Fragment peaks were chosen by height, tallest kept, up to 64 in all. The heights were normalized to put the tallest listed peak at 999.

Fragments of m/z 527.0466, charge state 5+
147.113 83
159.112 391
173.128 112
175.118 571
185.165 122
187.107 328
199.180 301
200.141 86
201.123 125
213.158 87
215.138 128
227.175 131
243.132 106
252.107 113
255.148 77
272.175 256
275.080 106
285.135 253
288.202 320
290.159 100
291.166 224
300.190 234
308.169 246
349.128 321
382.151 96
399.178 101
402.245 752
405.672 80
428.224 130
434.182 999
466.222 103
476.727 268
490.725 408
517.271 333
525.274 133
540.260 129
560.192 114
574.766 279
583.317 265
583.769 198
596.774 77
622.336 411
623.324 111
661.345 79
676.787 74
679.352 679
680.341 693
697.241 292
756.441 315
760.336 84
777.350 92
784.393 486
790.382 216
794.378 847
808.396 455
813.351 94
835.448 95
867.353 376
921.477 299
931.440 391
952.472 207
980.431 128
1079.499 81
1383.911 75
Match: GIHFC(+57.02)HDLVSLC(+57.02)NFHNYDNLR
Est. probability: 99%
Formula: C115H167N35O33S2 | Precursor mass error: +2.2 ppm | Matched intensity: 59% | Source protein: Glutaminase kidney isoform, mitochondrial (GLS, O94925) | Measured neutral mass: 2630.197 Da | Order not shown by the fragments: G1-H3, F4-D7
Assigned peaks: 159.11 VS-CO internal; 173.13 SL-CO internal; 175.12 y1; 185.17 LV-CO internal; 187.11 VS internal; 201.12 SL internal; 213.16 LV internal; 252.11 HN internal; 275.08 C(+57.02)N internal; 285.14 HF internal; 288.20 y2; 290.16 b3-H2O; 300.19 LVS internal; 308.17 b3; 399.18 NFH internal; 402.25 y3; 434.18 b7 2+; 466.22 y7 2+; 490.73 b8 2+; 517.27 y4; 540.26 b9 2+; 560.19 FC(+57.02)HD internal; 574.77 b10-H2O 2+; 583.77 b10 2+; 596.77 y9 2+; 676.79 y10 2+; 680.34 y5; 777.35 b13 2+; 794.38 y6; 867.35 b7; 931.44 y7; 980.43 b8; 1079.50 b9

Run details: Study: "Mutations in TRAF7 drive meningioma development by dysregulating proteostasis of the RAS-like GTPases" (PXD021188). The sample was prepared from Homo sapiens. Conditions of this sample: material: primary meningeal cells; extract: tryptic digest, total proteome. Proteolytic enzyme: trypsin. Instrument for these spectra: Q Exactive HF.